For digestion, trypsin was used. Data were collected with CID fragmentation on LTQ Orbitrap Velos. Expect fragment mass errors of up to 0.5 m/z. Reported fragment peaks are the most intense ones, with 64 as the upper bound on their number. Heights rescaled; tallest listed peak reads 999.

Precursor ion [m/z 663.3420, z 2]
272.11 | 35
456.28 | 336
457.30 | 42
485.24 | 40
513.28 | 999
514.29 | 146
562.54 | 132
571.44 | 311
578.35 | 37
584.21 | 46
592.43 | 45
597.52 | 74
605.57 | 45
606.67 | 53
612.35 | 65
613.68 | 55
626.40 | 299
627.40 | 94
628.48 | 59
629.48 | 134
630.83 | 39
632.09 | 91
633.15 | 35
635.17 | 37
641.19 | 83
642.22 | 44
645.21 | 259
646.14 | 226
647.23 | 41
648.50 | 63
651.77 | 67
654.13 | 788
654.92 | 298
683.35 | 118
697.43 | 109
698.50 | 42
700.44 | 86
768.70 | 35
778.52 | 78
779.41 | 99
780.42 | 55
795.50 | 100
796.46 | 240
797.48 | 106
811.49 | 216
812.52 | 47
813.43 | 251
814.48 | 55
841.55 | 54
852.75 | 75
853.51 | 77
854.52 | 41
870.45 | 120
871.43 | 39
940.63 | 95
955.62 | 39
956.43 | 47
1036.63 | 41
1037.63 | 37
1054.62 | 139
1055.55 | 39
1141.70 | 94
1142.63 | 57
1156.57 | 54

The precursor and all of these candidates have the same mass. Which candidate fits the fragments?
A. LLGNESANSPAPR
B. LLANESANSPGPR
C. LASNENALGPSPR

C. Matched b and y ions per candidate: 4 for A, 10 for B and 15 for C.

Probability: 0.99
Fragment assignments: 456.28 -> y4+ | 513.28 -> y5+ | 626.40 -> y6+ | 697.43 -> y7+ | 811.49 -> y8+ | 940.63 -> y9+ | 1054.62 -> y10+ | 1141.70 -> y11+ | 571.44 -> y11++ | 700.44 -> b7+ | 813.43 -> b8+ | 870.45 -> b9+ | 562.54 -> y11-H2O++ | 612.35 -> b6-NH3+ | 683.35 -> b7-NH3+ | 795.50 -> b8-H2O+ | 796.46 -> b8-NH3+ | 853.51 -> b9-NH3+ | 654.13 -> p-H2O++ | 457.30 -> y4+ isotope | 514.29 -> y5+ isotope | 627.40 -> y6+ isotope | 698.50 -> y7+ isotope | 797.48 -> b8-NH3+ isotope | 812.52 -> y8+ isotope | 814.48 -> b8+ isotope | 854.52 -> b9-NH3+ isotope | 871.43 -> b9+ isotope | 1055.55 -> y10+ isotope | 1142.63 -> y11+ isotope